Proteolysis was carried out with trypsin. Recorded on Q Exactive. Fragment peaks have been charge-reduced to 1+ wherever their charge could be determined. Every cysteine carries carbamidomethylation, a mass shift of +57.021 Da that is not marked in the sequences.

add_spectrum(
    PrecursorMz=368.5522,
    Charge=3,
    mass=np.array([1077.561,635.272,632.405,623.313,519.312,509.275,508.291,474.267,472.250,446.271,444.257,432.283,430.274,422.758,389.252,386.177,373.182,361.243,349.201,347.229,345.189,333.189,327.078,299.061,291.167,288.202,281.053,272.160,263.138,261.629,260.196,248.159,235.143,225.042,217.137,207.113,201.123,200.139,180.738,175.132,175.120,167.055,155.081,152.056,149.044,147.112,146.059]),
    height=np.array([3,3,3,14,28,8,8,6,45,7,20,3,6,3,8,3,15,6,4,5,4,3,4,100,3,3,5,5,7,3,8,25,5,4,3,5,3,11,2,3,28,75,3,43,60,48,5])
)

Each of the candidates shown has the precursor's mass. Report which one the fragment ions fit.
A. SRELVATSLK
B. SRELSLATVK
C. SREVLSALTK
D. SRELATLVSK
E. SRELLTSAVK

C, i.e. SREVLSALTK. Matching the b and y ions to the spectrum gives 5 for A, 3 for B, 7 for C, 2 for D and 2 for E.

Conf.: confident, 99%
Annotation:
147.112  y(1)
248.159  y(2)
272.160  int. LSA
345.189  a(3)
361.243  y(3)
373.182  b(3)
432.283  y(4)
444.257  a(4)
472.250  b(4)
519.312  y(5)